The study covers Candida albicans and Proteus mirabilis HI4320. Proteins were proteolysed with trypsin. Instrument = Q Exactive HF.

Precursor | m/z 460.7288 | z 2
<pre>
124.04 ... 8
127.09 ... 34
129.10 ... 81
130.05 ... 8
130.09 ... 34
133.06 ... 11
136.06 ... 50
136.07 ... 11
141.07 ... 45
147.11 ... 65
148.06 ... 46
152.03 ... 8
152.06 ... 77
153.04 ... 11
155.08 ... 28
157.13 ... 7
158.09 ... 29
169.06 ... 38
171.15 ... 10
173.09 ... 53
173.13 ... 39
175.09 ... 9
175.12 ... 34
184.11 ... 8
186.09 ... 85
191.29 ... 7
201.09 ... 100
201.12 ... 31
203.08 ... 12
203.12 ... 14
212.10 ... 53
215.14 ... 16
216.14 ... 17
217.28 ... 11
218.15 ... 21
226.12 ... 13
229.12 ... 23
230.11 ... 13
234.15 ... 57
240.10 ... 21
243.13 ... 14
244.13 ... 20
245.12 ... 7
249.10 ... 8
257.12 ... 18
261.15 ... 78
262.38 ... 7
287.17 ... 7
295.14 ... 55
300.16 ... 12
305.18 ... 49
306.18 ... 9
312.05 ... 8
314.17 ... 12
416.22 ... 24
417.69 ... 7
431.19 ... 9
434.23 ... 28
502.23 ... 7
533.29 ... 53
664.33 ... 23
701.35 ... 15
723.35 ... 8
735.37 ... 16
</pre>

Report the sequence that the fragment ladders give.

Precursor neutral mass is 919.443 Da (m/z 460.7288, charge state 2+).

Take water plus a proton (19.018) as the start and read the y series from the C-terminus:
y1 147.11: +128.09 = K
y2 234.15: +87.04 = S
y3 305.18: +71.03 = A
y4 434.23: +129.05 = E
y5 533.29: +99.06 = V
y6 664.33: +131.04 = M
y7 735.37: +71.04 = A
Gap from the last y ion to MH+: 185.08 = tentatively A + N, or G + Q, order unknown

The b series is read from the N-terminus and starts from a proton (1.007):
b2 186.09: +185.08 = tentatively A + N, or G + Q, order unknown
b3 257.12: +71.03 = A

Reading, N- to C-terminus: {185.08}AMVEASK (unresolved stretches are given as masses).

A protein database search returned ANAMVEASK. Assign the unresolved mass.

185.08: AN, 185.080 by calculation
Total: 919.443 Da calculated, 919.443 Da from the precursor.

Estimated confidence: almost certain
Fragment assignments: y1-H2O 129.10 | y1-NH3 130.09 | y1 147.11 | a2 158.09 | b2-NH3 169.06 | b2 186.09 | y2-H2O 216.14 | y2 234.15 | b3-NH3 240.10 | b3 257.12 | y3-H2O 287.17 | internal VEA 300.16 | y3 305.18 | y4-H2O 416.22 | internal AMVE 431.19 | y4 434.23 | y5 533.29 | y6 664.33 | y7 735.37